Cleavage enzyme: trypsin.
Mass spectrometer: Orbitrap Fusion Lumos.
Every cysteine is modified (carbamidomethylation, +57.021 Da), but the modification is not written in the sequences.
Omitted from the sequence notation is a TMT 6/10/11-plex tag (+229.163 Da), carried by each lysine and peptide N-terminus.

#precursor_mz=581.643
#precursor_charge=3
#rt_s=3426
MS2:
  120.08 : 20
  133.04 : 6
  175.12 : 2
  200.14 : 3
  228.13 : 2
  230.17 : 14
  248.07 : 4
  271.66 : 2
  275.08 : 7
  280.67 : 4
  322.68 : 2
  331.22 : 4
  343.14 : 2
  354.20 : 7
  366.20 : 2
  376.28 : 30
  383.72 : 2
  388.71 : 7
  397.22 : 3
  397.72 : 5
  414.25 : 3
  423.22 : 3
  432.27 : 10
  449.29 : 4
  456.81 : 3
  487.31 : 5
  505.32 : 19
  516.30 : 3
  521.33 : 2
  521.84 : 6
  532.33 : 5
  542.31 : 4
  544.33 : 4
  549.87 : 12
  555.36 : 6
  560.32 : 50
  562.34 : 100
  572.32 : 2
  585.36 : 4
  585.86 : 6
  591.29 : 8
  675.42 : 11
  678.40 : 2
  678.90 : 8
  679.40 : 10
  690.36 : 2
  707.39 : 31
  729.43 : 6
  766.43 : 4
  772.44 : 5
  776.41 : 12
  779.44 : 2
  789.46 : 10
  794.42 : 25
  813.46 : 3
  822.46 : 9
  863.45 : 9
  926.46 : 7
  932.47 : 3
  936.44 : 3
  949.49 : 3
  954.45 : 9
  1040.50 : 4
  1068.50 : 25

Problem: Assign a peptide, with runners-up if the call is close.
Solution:
  TTQFSCNLGEK (0.99)

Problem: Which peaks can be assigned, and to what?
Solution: 562.34 y3, 560.32 b3, 707.39 b4, 376.28 y1, 1068.50 b7, 794.42 b5, 120.08 F immonium, 505.32 y2, 230.17 intact tag, 776.41 b5-H2O, 675.42 y4, 789.46 y5, 432.27 b2, 679.40 a4, 954.45 b6, 275.08 CN internal, 926.46 a6, 133.04 C(cam) immonium, 487.31 y2-H2O, 772.44 y5-NH3, 532.33 a3, 766.43 a5, 1040.50 a7, 544.33 y3-H2O, 248.07 SC internal, 331.22 b1, 542.31 b3-H2O, 200.14 NL-CO internal, 949.49 y6, 932.47 y6-NH3, 936.44 b6-H2O, 414.25 b2-H2O, 690.36 b4-NH3, 228.13 NL internal